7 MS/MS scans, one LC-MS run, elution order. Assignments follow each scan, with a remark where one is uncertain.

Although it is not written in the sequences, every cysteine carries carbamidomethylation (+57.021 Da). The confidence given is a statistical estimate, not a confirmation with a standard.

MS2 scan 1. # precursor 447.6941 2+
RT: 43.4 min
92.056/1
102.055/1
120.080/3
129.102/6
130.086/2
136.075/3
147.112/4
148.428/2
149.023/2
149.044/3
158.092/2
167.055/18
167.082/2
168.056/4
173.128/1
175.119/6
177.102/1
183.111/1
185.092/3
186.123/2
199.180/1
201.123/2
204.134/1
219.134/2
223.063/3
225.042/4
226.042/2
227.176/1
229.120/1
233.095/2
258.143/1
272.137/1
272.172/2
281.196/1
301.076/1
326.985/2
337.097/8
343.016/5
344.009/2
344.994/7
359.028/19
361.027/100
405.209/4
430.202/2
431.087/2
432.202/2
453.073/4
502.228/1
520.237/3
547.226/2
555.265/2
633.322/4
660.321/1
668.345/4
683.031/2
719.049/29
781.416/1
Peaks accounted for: y1 (175.119) | y2 (272.172) | y3 (432.202) | y4 (547.226) | y5 (660.321) | y1-17 (158.092)
Possible identities: {"M(+15.99)SLDCPR": "very likely, 90%"}
Formula: C34H59N11O13S2
Error: +0.1 ppm
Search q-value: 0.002

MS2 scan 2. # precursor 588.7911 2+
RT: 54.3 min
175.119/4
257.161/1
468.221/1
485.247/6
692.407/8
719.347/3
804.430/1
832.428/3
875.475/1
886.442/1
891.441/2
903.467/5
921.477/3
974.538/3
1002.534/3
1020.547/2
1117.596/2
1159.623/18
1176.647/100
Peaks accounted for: y8 (891.441)
Possible identities: {"DGISETVDNVK": "toss-up, 60%"}
Likely also present: RVNDYALAVR/2 at m/z 588.83, with y1 (175.119) | b4 (485.247) | y6 (692.407) | b6 (719.347) | b7 (832.428) | b8 (903.467) | y8 (921.477) | b9 (1002.534) | y9 (1020.547)

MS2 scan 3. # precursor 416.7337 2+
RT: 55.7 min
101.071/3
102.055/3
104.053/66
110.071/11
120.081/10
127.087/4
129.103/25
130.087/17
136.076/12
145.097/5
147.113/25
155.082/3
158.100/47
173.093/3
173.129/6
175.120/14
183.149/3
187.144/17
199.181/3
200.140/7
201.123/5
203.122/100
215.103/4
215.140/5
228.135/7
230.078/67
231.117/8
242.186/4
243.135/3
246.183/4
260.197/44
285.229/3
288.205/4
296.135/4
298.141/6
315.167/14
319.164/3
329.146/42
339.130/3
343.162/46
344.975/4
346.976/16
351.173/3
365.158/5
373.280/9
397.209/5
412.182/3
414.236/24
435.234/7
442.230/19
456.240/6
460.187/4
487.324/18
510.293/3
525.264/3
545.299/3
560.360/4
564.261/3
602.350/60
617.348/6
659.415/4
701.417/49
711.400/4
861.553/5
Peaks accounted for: y1 (147.113) | y2 (260.197) | y3 (373.280) | y4 (487.324) | y5 (602.350) | y6 (701.417) | b2 (231.117) | b4 (460.187) | y1-18 (129.103) | y1-17 (130.087) | y2-18 (242.186) | a2 (203.122) | internal NI-28 (200.140) | internal VD (215.103) | internal NI (228.135) | internal DN (230.078) | internal VDN (329.146) | internal DNI (343.162) | internal VDNI (442.230) | M immonium (104.053)
Possible identities: {"MVDNILK": "near certain, 99%"}
Formula: C36H65N9O11S
Error: +0.5 ppm
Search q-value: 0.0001

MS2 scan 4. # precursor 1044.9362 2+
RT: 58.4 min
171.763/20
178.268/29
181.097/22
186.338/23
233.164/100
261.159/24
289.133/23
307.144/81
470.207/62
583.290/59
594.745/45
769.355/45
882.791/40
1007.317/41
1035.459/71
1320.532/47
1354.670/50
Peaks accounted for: y2 (307.144) | y3 (470.207) | y4 (583.290) | y6 (769.355) | y8 (1035.459) | b2 (261.159) | b11 (1320.532) | y2-18 (289.133) | a2 (233.164)
Possible identities: {"FLDSTNCSEHEGELYCK": "very likely, 90%"}
Formula: C87H129N23O33S2
Error: +0.7 ppm
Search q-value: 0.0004

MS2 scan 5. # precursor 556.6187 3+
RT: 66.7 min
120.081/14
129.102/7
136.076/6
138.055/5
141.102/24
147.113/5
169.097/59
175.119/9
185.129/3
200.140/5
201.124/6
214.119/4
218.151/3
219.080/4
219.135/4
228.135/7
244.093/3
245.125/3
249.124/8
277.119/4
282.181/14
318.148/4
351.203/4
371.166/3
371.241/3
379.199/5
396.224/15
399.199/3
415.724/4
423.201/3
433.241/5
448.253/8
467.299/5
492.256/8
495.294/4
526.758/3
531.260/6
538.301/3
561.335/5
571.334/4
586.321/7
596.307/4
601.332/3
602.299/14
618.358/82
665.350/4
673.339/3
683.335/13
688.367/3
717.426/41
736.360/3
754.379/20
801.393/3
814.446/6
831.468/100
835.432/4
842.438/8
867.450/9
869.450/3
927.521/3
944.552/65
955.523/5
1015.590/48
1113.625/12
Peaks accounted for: y1 (147.113) | y2 (218.151) | y4 (433.241) | y5 (596.307) | y6 (683.335) | y7 (754.379) | y8 (867.450) | b2 (219.080) | b3 (318.148) | b5 (531.260) | b6 (602.299) | b7 (673.339) | b8 (801.393) | y1-18 (129.102) | y2-18 (200.140) | y2-17 (201.124) | y7-18 (736.360) | b6-64 (538.301) | Y immonium (136.076)
Possible identities: {"AM(+15.99)VVNAAQLASYSQAK": "very likely, 90%"}
Formula: C71H118N20O24S
Error: -0.4 ppm
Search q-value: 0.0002

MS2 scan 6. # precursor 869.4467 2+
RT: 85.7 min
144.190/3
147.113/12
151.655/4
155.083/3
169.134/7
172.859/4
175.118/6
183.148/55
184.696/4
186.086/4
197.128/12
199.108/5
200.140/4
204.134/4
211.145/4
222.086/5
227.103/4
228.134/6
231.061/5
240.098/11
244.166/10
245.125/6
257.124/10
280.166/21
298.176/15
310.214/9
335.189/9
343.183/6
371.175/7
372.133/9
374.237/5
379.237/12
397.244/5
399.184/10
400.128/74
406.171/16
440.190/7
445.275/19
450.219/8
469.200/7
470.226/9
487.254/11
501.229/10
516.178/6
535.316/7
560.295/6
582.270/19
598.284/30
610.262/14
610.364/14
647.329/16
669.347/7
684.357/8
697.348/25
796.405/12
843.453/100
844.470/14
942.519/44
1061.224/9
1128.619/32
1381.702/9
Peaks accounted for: y1 (147.113) | y3 (374.237) | y4 (445.275) | y5 (560.295) | y6 (647.329) | y8 (843.453) | y9 (942.519) | y11 (1128.619) | b2 (240.098) | b3 (400.128) | b5 (610.262) | b2-18 (222.086) | a3 (372.133) | a5 (582.270) | internal VP-28 (169.134) | internal PI-28 (183.148) | internal VP (197.128) | internal QV-28 (200.140) | internal PI (211.145) | internal QV (228.134) | internal PIS-18 (280.166) | internal PIS (298.176) | internal CPI (371.175) | internal PISV (397.244) | internal PVSD (399.184) | internal PVSDAQ (598.284)
Possible identities: {"(-17.03)-QQCPISVVPVSDAQVK": "near certain, 99%"}
Formula: C75H124N20O25S
Error: +1.2 ppm
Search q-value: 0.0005

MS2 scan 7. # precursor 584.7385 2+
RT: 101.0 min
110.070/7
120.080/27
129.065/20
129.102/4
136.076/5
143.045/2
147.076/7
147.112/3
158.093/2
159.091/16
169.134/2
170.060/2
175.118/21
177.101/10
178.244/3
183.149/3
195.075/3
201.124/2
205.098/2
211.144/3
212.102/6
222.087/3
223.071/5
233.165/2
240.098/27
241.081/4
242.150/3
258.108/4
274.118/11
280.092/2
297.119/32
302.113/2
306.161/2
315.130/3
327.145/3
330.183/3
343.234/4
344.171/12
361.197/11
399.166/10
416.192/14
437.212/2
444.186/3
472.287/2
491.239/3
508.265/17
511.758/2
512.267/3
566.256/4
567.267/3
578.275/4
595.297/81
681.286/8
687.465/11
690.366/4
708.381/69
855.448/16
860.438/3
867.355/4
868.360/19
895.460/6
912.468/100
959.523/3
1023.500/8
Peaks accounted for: y1 (175.118) | y3 (437.212) | y4 (566.256) | y5 (681.286) | y6 (867.355) | b2 (302.113) | y1-17 (158.093) | a2 (274.118) | F immonium (120.080) | W immonium (159.091)
Possible identities: {"DWWDEFDR": "very likely, 90%"}
Formula: C54H65N13O17
Error: +0.3 ppm
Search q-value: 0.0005
Likely also present: EQGFLSFWR/2 at m/z 585.29, with b2 (258.108) | b3 (315.130) | y2 (361.197) | y3 (508.265) | y4 (595.297) | y5 (708.381) | y6 (855.448) | y7 (912.468)

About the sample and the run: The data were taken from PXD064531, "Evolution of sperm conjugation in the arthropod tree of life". The proteins were cleaved with trypsin. Tandem mass spectra were obtained on Orbitrap Fusion Lumos.